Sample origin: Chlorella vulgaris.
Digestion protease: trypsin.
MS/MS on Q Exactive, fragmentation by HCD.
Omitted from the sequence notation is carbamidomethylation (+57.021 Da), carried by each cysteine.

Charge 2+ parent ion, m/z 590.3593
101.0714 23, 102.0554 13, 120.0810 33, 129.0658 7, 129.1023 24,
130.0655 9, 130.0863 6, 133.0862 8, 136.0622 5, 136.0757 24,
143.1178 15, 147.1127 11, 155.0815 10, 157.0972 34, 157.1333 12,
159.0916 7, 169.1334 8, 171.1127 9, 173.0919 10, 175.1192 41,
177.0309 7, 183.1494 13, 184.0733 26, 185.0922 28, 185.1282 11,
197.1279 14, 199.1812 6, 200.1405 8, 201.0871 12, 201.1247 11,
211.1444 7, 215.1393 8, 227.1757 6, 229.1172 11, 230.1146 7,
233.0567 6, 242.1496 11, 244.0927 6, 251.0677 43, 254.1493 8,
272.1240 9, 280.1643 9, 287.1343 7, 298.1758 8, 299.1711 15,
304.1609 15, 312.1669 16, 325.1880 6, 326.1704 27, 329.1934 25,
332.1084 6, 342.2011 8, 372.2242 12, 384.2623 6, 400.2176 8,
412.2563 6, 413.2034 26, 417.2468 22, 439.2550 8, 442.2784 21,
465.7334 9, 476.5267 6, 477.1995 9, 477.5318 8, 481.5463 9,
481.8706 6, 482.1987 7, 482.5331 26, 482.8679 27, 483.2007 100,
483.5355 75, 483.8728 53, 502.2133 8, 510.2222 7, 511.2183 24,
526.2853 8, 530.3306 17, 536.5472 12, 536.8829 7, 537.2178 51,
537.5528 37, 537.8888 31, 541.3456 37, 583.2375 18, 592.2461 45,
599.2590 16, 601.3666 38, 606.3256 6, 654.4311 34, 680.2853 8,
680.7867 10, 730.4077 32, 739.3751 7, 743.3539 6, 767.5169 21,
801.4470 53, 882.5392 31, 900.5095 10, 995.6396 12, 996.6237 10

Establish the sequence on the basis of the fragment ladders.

The precursor, m/z 590.3593 with charge state 2+, has neutral mass 1178.704 Da.

The y series is read from the C-terminus and starts from water plus a proton (19.018):
y1 175.1192: +156.1014 = R
y3 329.1934: +154.0742 = a gap that could be G + P
y4 442.2784: +113.0850 = L/I
y5 541.3456: +99.0672 = V
y6 654.4311: +113.0855 = L/I
y7 767.5169: +113.0858 = L/I
y8 882.5392: +115.0223 = D
Final y -> MH+: 297.17 = a stretch that the mass alone does not identify

b series, reading in from the N-terminus, initial value a proton (1.007):
b2 185.0922: +184.0849 = a gap that could be P + S
b3 298.1758: +113.0836 = L/I
b4 413.2034: +115.0276 = D
b5 526.2853: +113.0819 = L/I

The steps fix [gap 184.0849]LDLLVL[gap 154.0742]R, where a mass stands for residues that they leave open. Each L may be isoleucine.

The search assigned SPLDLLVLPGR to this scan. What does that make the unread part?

SP accounts for the 184.0849 gap (calc. 184.085).
PG accounts for the 154.0742 gap (calc. 154.074).
Calculated mass 1178.702 Da; observed 1178.704 Da.

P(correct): 0.99
Annotated peaks: {"y1": 175.12, "y3": 329.19, "y4": 442.28, "y5": 541.35, "y6": 654.43, "y7": 767.52, "y7^2": 384.26, "y8": 882.54, "b2": 185.09, "b3": 298.18, "b4": 413.20, "b5": 526.29, "y3-17": 312.17, "b3-18": 280.16, "a2": 157.10, "PLD internal": 326.17, "LDL internal": 342.20, "PLDL internal": 439.26}
Apparently also in the isolation window: GALGLTDDQVAEALLER, charge 3, m/z 590.98; its peaks: b2 129.07, b3 242.15, b4 299.17, y2 304.16, b5 412.26, y3 417.25, y4 530.33, y5 601.37, y6 730.41, b8 743.35, y7 801.45, y8 900.51